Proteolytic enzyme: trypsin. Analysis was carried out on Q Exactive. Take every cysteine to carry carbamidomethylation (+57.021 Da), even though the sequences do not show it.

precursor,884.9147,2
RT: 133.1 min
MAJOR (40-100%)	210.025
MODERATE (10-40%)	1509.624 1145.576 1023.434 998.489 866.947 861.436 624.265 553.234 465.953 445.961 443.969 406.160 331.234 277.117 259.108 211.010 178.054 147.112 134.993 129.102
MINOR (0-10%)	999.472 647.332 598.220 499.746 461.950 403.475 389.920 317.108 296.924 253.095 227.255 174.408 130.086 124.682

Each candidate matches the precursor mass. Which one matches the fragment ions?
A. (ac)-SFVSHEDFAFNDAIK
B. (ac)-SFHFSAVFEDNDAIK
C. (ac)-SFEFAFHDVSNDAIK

C
Counting the matched b and y ions gives 4 for A, 4 for B and 13 for C.

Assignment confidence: 0.99
What each peak is:
b3: 406.160
b2-H2O: 259.108
b2: 277.117
y9: 998.489
b4: 553.234
y1: 147.112
y1-H2O: 129.102
y10: 1145.576
b5: 624.265
b13: 1509.624
y8: 861.436
b8: 1023.434
y3: 331.234
y1-NH3: 130.086
y9^2: 499.746
y6: 647.332
int HD: 253.095
int SND: 317.108